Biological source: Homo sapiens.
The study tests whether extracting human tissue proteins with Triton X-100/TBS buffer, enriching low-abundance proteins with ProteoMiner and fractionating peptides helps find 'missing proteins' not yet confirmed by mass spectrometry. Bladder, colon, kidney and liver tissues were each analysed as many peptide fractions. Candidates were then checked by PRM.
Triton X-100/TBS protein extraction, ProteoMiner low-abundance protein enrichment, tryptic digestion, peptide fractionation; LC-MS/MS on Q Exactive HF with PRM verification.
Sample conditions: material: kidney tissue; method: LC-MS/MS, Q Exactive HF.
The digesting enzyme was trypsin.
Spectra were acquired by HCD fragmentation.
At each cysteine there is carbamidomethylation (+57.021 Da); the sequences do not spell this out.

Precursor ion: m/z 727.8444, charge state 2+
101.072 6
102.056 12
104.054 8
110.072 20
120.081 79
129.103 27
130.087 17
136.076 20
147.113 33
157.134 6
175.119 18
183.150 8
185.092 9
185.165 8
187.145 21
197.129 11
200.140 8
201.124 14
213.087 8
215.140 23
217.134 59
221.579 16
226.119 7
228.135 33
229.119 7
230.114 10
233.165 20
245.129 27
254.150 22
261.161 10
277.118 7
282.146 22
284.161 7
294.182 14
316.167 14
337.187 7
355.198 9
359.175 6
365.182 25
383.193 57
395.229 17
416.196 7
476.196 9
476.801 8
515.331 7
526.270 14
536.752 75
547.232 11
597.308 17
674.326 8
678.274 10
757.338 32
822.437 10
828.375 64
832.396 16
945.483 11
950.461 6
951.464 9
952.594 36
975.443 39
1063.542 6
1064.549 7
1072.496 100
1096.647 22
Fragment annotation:
147.11	y1 +K
294.18	y2 +F
395.23	y3 +T
526.27	y4 +M
597.31	y5 +A
757.34	y6 +C
828.38	y7 +A
975.44	y8 +F
1072.50	y9 +P
536.75	y9^2
282.15	b3 +[-17.0265]-QGL
383.19	b4 +T
129.10	y1-18
130.09	y1-17
365.18	b4-18
254.15	a3
355.20	a4
187.15	internal LT-28
197.13	internal LT-18
215.14	internal LT
217.13	internal PF-28
245.13	internal PF
316.17	internal PFA
476.20	internal PFAC
547.23	internal PFACA
678.27	internal PFACAM
101.07	immonium Q
104.05	immonium M
120.08	immonium F
Candidate: [-17.0265]-QGLTPFACAMTFK [confident]
Molecular formula: C66H99N15O18S2
Share of listed intensity explained: 67%
Protein match: Rabankyrin-5 (ANKFY1, Q9P2R3)
Species: Homo sapiens
Residues whose order the peaks leave open: Q1-L3
Probably mixed in: IVHTIEEIEGLISAHDQFK (3+, m/z 727.05): y5 674.33, b7 822.44, y7 832.40, y8 945.48